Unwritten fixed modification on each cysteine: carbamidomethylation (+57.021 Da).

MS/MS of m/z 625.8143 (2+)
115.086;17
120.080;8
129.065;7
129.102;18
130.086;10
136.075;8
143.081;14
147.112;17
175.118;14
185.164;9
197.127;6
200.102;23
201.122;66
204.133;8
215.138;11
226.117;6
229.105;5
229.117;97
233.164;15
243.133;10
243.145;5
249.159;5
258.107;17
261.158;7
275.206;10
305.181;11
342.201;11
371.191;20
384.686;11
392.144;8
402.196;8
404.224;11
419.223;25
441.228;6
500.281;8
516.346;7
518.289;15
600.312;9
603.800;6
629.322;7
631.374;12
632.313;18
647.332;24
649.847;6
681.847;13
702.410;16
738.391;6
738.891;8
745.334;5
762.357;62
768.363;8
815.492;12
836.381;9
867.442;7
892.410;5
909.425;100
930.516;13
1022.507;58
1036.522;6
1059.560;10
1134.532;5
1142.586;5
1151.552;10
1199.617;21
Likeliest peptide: VEIFDEVNTGK (high)
Share of listed intensity explained: 62% | Bonds covered: 10 of 10 | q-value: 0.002 | Peptide ends: one end was not made by the enzyme
Peaks accounted for: 909.425 = y8 | 229.117 = b2 | 201.122 = a2 | 762.357 = y7 | 1022.507 = y9 | 419.223 = y4 | 647.332 = y6 | 129.102 = y1-H2O | 147.112 = y1 | 518.289 = y5 | 233.164 = internal IF-CO | 342.201 = b3 | 305.181 = y3 | 215.138 = internal EI-CO | 130.086 = y1-NH3 | 243.133 = internal EI | 1151.552 = y10 | 120.080 = Imm-F | 204.133 = y2 | 392.144 = internal FDE | 402.196 = y4-NH3 | 500.281 = y5-H2O | 629.322 = y6-H2O | 261.158 = internal IF | 745.334 = y7-NH3 | 1134.532 = y10-NH3

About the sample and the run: The peptides result from digestion with trypsin. Acquisition details: instrument Orbitrap Fusion Lumos, fragmentation HCD.